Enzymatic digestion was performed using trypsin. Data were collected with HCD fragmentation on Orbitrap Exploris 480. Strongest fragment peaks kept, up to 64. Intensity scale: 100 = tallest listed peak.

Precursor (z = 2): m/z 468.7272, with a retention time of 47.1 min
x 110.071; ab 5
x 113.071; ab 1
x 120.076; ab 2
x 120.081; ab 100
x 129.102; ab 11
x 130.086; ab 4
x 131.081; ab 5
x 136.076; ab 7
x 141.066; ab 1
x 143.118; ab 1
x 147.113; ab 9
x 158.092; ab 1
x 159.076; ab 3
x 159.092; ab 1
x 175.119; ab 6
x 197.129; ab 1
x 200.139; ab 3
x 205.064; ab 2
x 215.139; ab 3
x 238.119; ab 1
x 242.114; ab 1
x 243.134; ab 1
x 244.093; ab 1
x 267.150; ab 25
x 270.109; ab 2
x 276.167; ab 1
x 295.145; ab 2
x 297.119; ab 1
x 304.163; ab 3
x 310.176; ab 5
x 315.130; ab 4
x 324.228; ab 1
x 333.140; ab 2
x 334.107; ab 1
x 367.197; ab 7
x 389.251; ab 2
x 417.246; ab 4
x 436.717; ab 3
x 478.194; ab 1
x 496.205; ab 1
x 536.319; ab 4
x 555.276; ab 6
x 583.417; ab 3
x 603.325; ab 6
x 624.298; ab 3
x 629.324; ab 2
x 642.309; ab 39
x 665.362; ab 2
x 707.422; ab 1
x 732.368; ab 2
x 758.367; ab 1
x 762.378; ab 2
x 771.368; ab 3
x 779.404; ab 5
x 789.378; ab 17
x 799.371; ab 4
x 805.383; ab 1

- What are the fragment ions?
  120.081: immonium F, 642.309: y6, 267.150: a2, 789.378: y7, 129.102: y1-H2O, 147.113: y1, 367.197: y3, 136.076: immonium Y, 555.276: y5, 131.081: int. TG-CO, 310.176: y2, 130.086: y1-NH3, 771.368: y7-H2O, 624.298: y6-H2O, 159.076: int. TG, 333.140: int. SSTG, 295.145: b2, 141.066: int. TG-H2O

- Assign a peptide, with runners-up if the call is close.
  FFSSTGYK
Conf.: almost certain, 99%
Probable co-eluting peptide: M[Oxidation]GEWIER/2 at m/z 468.72, with 175.119: y1, 205.064: b2, 304.163: y2, 334.107: b3, 417.246: y3, 603.325: y4, 732.368: y5